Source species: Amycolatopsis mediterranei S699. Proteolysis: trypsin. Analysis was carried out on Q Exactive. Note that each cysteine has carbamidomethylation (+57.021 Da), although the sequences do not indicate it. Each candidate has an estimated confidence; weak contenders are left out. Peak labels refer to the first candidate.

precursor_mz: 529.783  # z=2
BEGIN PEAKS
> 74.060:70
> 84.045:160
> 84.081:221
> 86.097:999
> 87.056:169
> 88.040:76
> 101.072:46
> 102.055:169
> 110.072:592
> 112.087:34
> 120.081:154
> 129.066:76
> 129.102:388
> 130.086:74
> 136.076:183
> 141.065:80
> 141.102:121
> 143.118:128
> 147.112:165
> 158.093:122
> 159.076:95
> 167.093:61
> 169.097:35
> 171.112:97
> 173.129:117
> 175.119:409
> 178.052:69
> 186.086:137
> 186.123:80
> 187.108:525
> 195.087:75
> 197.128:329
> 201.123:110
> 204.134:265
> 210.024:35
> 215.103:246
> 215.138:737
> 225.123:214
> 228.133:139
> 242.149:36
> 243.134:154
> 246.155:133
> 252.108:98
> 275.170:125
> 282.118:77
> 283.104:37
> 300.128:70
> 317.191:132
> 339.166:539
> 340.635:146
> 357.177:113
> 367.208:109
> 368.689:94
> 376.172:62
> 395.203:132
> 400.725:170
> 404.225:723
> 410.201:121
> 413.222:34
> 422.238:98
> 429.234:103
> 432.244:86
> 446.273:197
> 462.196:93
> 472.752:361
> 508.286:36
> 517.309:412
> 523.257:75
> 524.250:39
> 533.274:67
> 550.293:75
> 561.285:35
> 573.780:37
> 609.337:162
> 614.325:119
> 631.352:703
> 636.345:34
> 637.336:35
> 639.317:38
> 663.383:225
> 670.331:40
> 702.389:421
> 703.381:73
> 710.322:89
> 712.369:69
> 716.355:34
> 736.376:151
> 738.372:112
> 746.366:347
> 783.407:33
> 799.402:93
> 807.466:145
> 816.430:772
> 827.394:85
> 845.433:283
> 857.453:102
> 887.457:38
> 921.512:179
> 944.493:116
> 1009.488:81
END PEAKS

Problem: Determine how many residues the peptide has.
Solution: The peptide has 10 residues.

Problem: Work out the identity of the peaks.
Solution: [(175.12, "y1"), (246.16, "y2"), (317.19, "y3"), (404.23, "y4"), (517.31, "y5"), (631.35, "y6"), (702.39, "y7"), (816.43, "y8"), (243.13, "b2"), (357.18, "b3"), (158.09, "y1-NH3"), (614.33, "y6-NH3"), (799.40, "y8-NH3"), (225.12, "b2-H2O"), (339.17, "b3-H2O"), (410.20, "b4-H2O"), (524.25, "b5-H2O"), (637.34, "b6-H2O"), (102.06, "a1"), (215.14, "a2"), (141.07, "int(SA-H2O)"), (159.08, "int(SA)"), (173.13, "int(IS-CO)"), (186.09, "int(NA)"), (201.12, "int(IS)"), (228.13, "int(LN)"), (300.13, "int(NAN)"), (84.05, "Imm-E-H2O"), (86.10, "Imm-L/I"), (87.06, "Imm-N"), (112.09, "Imm-R-NH3")]

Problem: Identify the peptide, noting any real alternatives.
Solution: ELNANISAAR, probability 99%
Likely also present: DVVGQEGLDK, charge 2, m/z 530.27; its peaks: y1 147.11, b2 215.10, y4 432.24, y5 561.29, y7 746.37, y8 845.43